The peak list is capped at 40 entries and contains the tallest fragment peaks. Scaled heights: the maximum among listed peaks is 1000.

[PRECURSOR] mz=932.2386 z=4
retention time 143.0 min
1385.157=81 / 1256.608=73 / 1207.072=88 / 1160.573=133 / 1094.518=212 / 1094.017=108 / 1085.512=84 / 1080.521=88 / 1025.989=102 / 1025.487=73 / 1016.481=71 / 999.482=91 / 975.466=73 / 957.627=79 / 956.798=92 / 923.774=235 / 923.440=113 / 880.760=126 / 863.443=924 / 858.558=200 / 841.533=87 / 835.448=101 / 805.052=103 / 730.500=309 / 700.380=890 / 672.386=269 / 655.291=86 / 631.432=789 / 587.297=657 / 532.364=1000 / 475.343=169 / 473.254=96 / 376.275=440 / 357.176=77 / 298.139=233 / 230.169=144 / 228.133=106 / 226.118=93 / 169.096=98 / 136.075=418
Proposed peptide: [TMT6plex]-GGENIYPAELEDFFHTHPQVQEVQVVGVK[TMT6plex] via the M+1 peak
Certainty: 65%
Also possible: [TMT6plex]-GGENIYPAELEDFFHTHPQ[Deamidated]VQEVQVVGVK[TMT6plex] (15%); another sequence or form (20%)
Protein: Medium-chain acyl-CoA ligase ACSF2, mitochondrial (ACSF2, A0ABI8ADC0)
Organism: Felis catus
Explained peaks for the leading candidate: 136.075 -> immonium Y; 169.096 -> int(PA); 226.118 -> int(PQ); 228.133 -> int(NI); 230.169 -> tag ion; 298.139 -> int(PAE); 357.176 -> int(ENI); 376.275 -> y1; 473.254 -> b3; 475.343 -> y2; 532.364 -> y3; 587.297 -> b4; 631.432 -> y4; 655.291 -> int(PAELED); 672.386 -> a5; 700.380 -> b5; 730.500 -> y5; 835.448 -> a6; 841.533 -> y6-NH3; 858.558 -> y6; 863.443 -> b6; 923.440 -> b22+++; 923.774 -> b22+++ M+1; 957.627 -> y7; 1016.481 -> b16-H2O++; 1025.487 -> b16++; 1025.989 -> b16++ M+1; 1085.512 -> b17-NH3++; 1094.017 -> b17++; 1094.518 -> b17++ M+1; 1160.573 -> b9

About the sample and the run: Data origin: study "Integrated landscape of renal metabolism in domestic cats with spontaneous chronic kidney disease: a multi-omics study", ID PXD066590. The specimen is from Felis catus. Sample conditions: material: kidney cortex. The protein sample was treated with trypsin for digestion. Measured on Orbitrap Fusion Lumos.